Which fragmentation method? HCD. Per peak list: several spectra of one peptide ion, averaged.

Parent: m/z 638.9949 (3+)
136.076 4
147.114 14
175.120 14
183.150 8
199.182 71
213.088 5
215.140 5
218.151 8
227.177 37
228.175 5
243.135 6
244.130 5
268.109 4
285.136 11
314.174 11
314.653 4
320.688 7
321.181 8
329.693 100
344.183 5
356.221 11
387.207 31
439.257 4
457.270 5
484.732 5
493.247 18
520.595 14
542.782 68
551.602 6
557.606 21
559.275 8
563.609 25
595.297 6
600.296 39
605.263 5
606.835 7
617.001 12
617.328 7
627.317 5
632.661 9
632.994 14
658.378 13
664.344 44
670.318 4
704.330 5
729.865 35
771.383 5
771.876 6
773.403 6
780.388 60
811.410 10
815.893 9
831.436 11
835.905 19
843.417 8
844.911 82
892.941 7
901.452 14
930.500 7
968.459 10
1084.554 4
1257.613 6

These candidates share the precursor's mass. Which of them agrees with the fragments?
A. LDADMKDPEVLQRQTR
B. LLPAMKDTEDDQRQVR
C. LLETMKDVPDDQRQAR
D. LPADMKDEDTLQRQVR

Result: C, LLETMKDVPDDQRQAR.

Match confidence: 99%
Matched peaks: 175.12 -> y1 | 199.18 -> a2 | 213.09 -> int PD | 215.14 -> int LE-28 | 227.18 -> b2 | 243.14 -> int LE | 244.13 -> int KD | 321.18 -> y5-17^2 | 329.69 -> y5^2 | 344.18 -> int LET | 356.22 -> b3 | 387.21 -> y6^2 | 439.26 -> b4-18 | 457.27 -> b4 | 484.73 -> y8-17^2 | 493.25 -> y8^2 | 520.60 -> y13^3 | 542.78 -> y9^2 | 563.61 -> y14^3 | 600.30 -> y10^2 | 632.99 -> parent-18^3 | 658.38 -> y5 | 664.34 -> y11^2 | 729.87 -> y12^2 | 771.38 -> b13^2 | 771.88 -> y13-17^2 | 773.40 -> y6 | 780.39 -> y13^2 | 831.44 -> b7 | 835.91 -> y14-18^2 | 844.91 -> y14^2 | 892.94 -> y15-17^2 | 901.45 -> y15^2 | 930.50 -> b8 | 968.46 -> y8-17 | 1084.55 -> y9 | 1257.61 -> b11